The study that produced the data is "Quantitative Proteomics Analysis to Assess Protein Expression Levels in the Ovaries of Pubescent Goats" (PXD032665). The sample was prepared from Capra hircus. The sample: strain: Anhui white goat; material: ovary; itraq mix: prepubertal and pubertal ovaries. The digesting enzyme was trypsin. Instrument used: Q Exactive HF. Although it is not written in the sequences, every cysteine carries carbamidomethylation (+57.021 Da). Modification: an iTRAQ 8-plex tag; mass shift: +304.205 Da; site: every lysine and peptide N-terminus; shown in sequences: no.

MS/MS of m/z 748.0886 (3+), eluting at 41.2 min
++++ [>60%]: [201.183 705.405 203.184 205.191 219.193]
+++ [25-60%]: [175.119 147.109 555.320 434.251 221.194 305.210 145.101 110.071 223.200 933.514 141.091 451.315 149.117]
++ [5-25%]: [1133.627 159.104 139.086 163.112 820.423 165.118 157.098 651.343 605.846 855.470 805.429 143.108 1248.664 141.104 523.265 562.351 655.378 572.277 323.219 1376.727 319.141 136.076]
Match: EKQDTVLDGNFIVR (prob. 99%)
Modified residues: only the fixed ones | Monoisotopic mass: 2241.2579 Da | Precursor mass error: -6.2 ppm | Neutral mass: 2241.244 Da | Stretches of unproven order: G9-V13
Fragment matches: 175.119 -> y1, 705.405 -> y6, 820.423 -> y7, 933.514 -> y8, 1133.627 -> y10, 1248.664 -> y11, 1376.727 -> y12, 434.251 -> b1, 555.320 -> b4++, 605.846 -> b5++, 655.378 -> b6++, 319.141 -> int. GNF, 305.210 -> whole tag